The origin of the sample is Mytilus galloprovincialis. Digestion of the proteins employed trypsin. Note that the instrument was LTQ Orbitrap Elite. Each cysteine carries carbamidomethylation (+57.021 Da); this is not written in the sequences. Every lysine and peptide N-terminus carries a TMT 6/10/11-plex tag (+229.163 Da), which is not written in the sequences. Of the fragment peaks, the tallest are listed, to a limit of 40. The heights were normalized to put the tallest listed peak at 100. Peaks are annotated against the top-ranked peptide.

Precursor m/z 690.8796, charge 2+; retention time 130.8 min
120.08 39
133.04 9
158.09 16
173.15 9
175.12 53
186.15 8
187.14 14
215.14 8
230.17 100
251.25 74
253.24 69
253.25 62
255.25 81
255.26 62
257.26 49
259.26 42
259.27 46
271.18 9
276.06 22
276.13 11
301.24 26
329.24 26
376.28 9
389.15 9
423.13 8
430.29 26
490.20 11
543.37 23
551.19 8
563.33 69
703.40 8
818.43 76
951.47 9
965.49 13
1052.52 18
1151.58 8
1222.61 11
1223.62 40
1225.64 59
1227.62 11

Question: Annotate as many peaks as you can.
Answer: y1 +R = 175.12, y4 +FQI = 563.33, y7 +LCD = 951.47, y8 +T = 1052.52, b1 +V = 329.24, b2 +T = 430.29, b3 +L = 543.37, b4 +C = 703.40, b5 +D = 818.43, b6 +F = 965.49, y1-NH3 = 158.09, y2-NH3 = 271.18, a1 = 301.24, internal LCD = 389.15, internal CDF = 423.13, internal TLCD = 490.20, internal CDFQ = 551.19, imm F = 120.08, imm C(cam) = 133.04, cleaved tag = 230.17

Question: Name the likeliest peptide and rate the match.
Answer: VTLCDFQIR (prob. 0.99)

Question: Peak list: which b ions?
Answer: b1, b2, b3, b4, b5 and b6.

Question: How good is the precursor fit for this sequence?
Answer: theoretical_mz=690.8790; error=+0.9 ppm.